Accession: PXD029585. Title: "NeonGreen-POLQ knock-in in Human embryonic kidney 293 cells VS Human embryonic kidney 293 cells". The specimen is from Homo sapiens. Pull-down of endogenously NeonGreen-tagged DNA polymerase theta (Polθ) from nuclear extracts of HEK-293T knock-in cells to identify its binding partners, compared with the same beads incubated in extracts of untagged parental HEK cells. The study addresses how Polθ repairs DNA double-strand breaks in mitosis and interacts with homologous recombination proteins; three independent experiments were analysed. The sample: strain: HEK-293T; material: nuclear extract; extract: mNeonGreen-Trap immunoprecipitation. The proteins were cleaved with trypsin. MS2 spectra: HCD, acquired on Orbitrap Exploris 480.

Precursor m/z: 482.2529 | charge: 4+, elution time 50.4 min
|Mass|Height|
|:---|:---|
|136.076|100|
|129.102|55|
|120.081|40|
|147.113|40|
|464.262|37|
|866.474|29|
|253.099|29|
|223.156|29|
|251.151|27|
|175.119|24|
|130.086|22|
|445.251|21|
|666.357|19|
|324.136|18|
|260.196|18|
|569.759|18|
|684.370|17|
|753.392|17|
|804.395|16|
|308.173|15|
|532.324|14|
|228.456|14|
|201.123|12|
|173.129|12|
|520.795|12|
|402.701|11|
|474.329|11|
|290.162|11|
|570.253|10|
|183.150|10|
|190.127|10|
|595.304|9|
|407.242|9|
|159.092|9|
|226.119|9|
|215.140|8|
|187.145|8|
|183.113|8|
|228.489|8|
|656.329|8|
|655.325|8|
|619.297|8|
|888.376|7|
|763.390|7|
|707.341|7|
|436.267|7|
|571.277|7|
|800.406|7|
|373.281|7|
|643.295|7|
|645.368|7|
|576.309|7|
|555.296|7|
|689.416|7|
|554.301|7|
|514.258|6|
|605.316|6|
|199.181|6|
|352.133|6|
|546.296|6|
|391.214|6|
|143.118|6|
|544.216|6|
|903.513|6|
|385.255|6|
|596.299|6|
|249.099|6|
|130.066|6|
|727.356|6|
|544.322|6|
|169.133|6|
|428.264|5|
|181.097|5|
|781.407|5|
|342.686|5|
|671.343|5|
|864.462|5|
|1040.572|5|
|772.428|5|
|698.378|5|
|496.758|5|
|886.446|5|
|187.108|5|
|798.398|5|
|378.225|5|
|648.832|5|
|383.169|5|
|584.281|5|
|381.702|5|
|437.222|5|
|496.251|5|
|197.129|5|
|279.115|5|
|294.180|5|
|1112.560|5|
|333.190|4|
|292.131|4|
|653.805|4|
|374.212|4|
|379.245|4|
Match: HIGVGMYQHDVSQTLLK 99%
Modified residues: none | Calculated monoisotopic mass: 1924.9829 Da | Bond coverage: 13 of 16 | Observed mass: 1924.982 Da | Residues whose order the peaks leave open: H1-I2, Y7-Q8, S12-Q13
Identified fragments: 129.102 y1-H2O | 130.086 y1-NH3 | 136.076 Imm-Y | 147.113 y1 | 187.145 y3++ | 223.156 a2 | 251.151 b2 | 260.196 y2 | 290.162 b3-H2O | 308.173 b3 | 352.133 GMY internal | 373.281 y3 | 379.245 a4 | 407.242 b4 | 436.267 a5 | 464.262 b5 | 474.329 y4 | 520.795 y9++ | 544.216 YQHD internal | 569.759 b10++ | 576.309 y10-NH3++ | 595.304 b6 | 619.297 b11++ | 653.805 b12-H2O++ | 666.357 y11++ | 689.416 y6 | 886.446 y16-NH3++ | 903.513 y8 | 1040.572 y9
Further peaks fit a co-eluting peptide: HFALDAAATVAAQR (3+, m/z 481.26): 175.119 y1 | 374.212 y3 | 445.251 y4 | 544.322 y5 | 584.281 b5 | 645.368 y6 | 655.325 b6